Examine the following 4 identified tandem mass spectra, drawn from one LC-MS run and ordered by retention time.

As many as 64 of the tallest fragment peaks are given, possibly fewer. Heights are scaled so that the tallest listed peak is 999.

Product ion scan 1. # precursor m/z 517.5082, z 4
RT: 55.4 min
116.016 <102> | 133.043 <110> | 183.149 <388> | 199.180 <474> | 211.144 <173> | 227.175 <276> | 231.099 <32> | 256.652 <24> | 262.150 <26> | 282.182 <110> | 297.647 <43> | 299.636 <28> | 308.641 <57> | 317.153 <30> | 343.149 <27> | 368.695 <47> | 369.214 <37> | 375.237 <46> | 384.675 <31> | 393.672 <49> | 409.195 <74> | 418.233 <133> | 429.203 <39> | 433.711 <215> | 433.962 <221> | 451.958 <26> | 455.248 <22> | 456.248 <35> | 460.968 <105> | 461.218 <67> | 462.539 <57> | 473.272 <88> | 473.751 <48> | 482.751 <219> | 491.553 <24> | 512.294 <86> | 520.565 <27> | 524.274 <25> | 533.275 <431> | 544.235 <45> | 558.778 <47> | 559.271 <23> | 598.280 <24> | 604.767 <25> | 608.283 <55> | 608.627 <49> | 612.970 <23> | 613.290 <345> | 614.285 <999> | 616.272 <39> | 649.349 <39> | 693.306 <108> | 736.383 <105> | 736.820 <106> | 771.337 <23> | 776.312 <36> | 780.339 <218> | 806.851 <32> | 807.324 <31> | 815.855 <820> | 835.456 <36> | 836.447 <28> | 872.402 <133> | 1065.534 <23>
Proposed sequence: ILPIASSC[Carbamidomethyl]C[Carbamidomethyl]TEVSHHISR
Chance of being right: 0.99
Taxon: Homo sapiens
Ion assignments: 262.15 y2 | 375.24 y3 | 512.29 y4 | 256.65 y4++ | 649.35 y5 | 736.38 y6 | 368.70 y6++ | 835.46 y7 | 418.23 y7++ | 482.75 y8++ | 1065.53 y9 | 533.28 y9++ | 613.29 y10++ | 409.20 y10+++ | 693.31 y11++ | 462.54 y11+++ | 736.82 y12++ | 491.55 y12+++ | 780.34 y13++ | 520.57 y13+++ | 815.86 y14++ | 544.24 y14+++ | 872.40 y15++ | 614.29 y16+++ | 460.97 y16++++ | 227.18 b2 | 473.75 y8-H2O++ | 524.27 y9-H2O++ | 771.34 y13-H2O++ | 806.85 y14-H2O++ | 199.18 a2 | 183.15 internal LP-CO | 211.14 internal LP | 231.10 internal TE | 282.18 internal PIA | 369.21 internal PIAS | 456.25 internal PIASS | 616.27 internal PIASSC[Carbamidomethyl] | 133.04 Imm-C(cam) | 461.22 y16++++ 13C

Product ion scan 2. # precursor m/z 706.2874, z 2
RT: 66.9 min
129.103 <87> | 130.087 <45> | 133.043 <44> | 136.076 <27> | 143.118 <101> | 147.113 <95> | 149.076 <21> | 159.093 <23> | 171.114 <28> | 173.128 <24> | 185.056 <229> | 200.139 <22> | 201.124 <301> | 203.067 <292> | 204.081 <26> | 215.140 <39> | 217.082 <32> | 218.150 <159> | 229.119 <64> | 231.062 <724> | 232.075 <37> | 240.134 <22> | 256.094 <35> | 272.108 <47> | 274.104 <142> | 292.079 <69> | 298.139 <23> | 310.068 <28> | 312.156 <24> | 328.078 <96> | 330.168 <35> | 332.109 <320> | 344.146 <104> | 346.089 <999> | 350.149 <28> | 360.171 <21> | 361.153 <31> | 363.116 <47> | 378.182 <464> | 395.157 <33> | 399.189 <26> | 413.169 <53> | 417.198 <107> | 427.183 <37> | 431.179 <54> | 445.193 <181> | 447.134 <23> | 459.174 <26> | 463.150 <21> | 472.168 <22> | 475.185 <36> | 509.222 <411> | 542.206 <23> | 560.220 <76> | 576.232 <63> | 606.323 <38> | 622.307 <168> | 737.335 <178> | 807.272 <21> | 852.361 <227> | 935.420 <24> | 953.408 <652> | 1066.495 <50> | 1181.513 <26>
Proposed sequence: DDDITDDIMC[Carbamidomethyl]AK
Chance of being right: 0.99
Taxon: Homo sapiens
Ion assignments: 147.11 y1 | 218.15 y2 | 378.18 y3 | 509.22 y4 | 622.31 y5 | 737.34 y6 | 852.36 y7 | 953.41 y8 | 1066.50 y9 | 1181.51 y10 | 231.06 b2 | 346.09 b3 | 459.17 b4 | 560.22 b5 | 129.10 y1-H2O | 130.09 y1-NH3 | 200.14 y2-H2O | 201.12 y2-NH3 | 360.17 y3-H2O | 361.15 y3-NH3 | 328.08 b3-H2O | 542.21 b5-H2O | 203.07 a2 | 431.18 a4 | 204.08 internal C[Carbamidomethyl]A-CO | 215.14 internal IT | 217.08 internal TD | 229.12 internal DI | 232.08 internal C[Carbamidomethyl]A | 292.08 internal MC[Carbamidomethyl] | 312.16 internal DIT-H2O | 330.17 internal DIT | 332.11 internal TDD | 344.15 internal DDI | 363.12 internal MC[Carbamidomethyl]A | 445.19 internal DDIT | 475.19 internal DDIM | 133.04 Imm-C(cam)

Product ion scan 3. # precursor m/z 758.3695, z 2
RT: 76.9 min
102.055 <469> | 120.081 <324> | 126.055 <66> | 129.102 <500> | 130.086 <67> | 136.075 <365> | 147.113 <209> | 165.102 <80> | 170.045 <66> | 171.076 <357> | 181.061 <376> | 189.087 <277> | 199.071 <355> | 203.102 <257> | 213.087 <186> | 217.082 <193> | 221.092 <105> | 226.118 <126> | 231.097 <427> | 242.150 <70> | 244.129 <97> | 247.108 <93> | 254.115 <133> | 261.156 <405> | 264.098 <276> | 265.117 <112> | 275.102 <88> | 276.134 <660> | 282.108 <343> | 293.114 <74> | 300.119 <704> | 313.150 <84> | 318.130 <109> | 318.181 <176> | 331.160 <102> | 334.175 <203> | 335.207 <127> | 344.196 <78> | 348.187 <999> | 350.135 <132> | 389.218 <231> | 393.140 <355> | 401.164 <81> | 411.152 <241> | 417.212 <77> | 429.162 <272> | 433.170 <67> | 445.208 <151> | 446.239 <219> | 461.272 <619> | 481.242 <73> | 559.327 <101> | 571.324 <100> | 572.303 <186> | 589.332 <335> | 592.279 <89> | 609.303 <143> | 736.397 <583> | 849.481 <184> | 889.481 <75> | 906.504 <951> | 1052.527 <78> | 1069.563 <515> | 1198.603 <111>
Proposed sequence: ESTEYGLFQISNK
Chance of being right: 0.99
Taxon: Homo sapiens
Ion assignments: 147.11 y1 | 261.16 y2 | 348.19 y3 | 461.27 y4 | 589.33 y5 | 736.40 y6 | 849.48 y7 | 906.50 y8 | 1069.56 y9 | 1198.60 y10 | 217.08 b2 | 318.13 b3 | 129.10 y1-H2O | 130.09 y1-NH3 | 244.13 y2-NH3 | 331.16 y3-NH3 | 571.32 y5-H2O | 572.30 y5-NH3 | 889.48 y8-NH3 | 199.07 b2-H2O | 300.12 b3-H2O | 429.16 b4-H2O | 102.06 a1 | 189.09 a2 | 203.10 internal TE-CO | 213.09 internal TE-H2O | 221.09 internal YG | 231.10 internal TE | 242.15 internal QI | 265.12 internal EY-CO | 275.10 internal EY-H2O | 276.13 internal FQ | 293.11 internal EY | 318.18 internal GLF | 334.18 internal YGL | 350.14 internal EYG | 389.22 internal LFQ | 446.24 internal GLFQ | 481.24 internal YGLF | 120.08 Imm-F | 136.08 Imm-Y

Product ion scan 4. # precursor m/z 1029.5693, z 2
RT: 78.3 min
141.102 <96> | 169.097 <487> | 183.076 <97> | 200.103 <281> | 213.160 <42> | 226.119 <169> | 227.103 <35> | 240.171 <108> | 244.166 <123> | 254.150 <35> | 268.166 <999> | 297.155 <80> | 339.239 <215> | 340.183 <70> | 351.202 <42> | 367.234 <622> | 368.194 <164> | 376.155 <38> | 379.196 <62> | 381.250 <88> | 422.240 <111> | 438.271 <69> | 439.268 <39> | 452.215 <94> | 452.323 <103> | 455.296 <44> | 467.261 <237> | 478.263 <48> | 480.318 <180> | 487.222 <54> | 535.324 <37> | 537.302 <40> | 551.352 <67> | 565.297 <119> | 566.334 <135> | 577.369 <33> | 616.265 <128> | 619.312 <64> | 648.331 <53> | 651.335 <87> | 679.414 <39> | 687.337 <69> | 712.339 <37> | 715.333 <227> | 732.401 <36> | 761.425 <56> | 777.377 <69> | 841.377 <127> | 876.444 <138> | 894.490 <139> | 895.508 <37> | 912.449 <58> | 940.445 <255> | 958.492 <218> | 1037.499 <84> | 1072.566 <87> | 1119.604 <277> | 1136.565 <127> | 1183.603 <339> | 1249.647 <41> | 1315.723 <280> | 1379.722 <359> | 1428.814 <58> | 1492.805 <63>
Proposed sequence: AQPAVVLPVPQPEIM[Oxidation]EVPK
Chance of being right: 0.99
Taxon: Homo sapiens
Ion assignments: 244.17 y2 | 619.31 y5 | 732.40 y6 | 958.49 y8 | 1183.60 y10 | 1379.72 y12 | 1492.81 y13 | 200.10 b2 | 297.16 b3 | 368.19 b4 | 467.26 b5 | 566.33 b6 | 679.41 b7 | 894.49 y8-CH4SO | 1119.60 y10-CH4SO | 1315.72 y12-CH4SO | 1428.81 y13-CH4SO | 183.08 b2-NH3 | 439.27 a5 | 268.17 internal PAV | 367.23 internal PAVV | 376.16 internal M[Oxidation]EV | 422.24 internal PVPQ | 452.22 internal PQPE | 480.32 internal PAVVL | 487.22 internal PEIM[Oxidation] | 565.30 internal PQPEI | 577.37 internal PAVVLP | 616.27 internal PEIM[Oxidation]E | 648.33 internal PVPQPE | 715.33 internal PEIM[Oxidation]EV

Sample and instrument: Source species: Homo sapiens. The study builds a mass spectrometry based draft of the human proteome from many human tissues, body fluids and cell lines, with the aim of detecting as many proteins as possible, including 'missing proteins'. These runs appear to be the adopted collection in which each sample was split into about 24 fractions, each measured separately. Fragmentation used: HCD.